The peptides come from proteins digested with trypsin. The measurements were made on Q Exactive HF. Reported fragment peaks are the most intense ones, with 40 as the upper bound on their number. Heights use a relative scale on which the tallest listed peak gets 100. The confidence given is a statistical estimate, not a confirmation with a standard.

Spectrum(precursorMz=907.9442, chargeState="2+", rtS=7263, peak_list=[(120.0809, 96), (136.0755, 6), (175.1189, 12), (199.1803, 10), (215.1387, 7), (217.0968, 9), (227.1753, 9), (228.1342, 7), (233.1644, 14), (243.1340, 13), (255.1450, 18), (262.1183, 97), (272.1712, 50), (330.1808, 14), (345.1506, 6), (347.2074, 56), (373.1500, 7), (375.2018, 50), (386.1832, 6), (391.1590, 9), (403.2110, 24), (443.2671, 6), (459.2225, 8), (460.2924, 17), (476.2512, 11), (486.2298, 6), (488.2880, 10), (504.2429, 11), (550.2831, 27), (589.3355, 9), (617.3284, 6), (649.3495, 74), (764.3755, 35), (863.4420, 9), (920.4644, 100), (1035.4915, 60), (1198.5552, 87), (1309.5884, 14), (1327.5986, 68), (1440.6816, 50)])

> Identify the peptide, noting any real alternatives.
GGFILEYDGVDVFMPR (0.99)

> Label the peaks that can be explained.
| m/z | ion |
|---|---|
| 920.4644 | y8 |
| 262.1183 | b3 |
| 120.0809 | imm. F |
| 1198.5552 | y10 |
| 649.3495 | y5 |
| 1327.5986 | y11 |
| 1035.4915 | y9 |
| 347.2074 | a4 |
| 272.1712 | y2 |
| 375.2018 | b4 |
| 1440.6816 | y12 |
| 764.3755 | y6 |
| 550.2831 | y4 |
| 403.2110 | y3 |
| 255.1450 | y2-NH3 |
| 460.2924 | a5 |
| 1309.5884 | y11-H2O |
| 243.1340 | int. LE |
| 175.1189 | y1 |
| 199.1803 | int. IL-CO |
| 488.2880 | b5 |
| 863.4420 | y7 |
| 589.3355 | a6 |
| 227.1753 | int. IL |
| 215.1387 | int. LE-CO |
| 136.0755 | imm. Y |
| 617.3284 | b6 |
| 386.1832 | y3-NH3 |

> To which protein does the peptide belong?
Ribosomal protein S1 (rpsA, A0AAI8MLW1), residues 128 to 143.

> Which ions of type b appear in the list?
b3, b4, b5 and b6.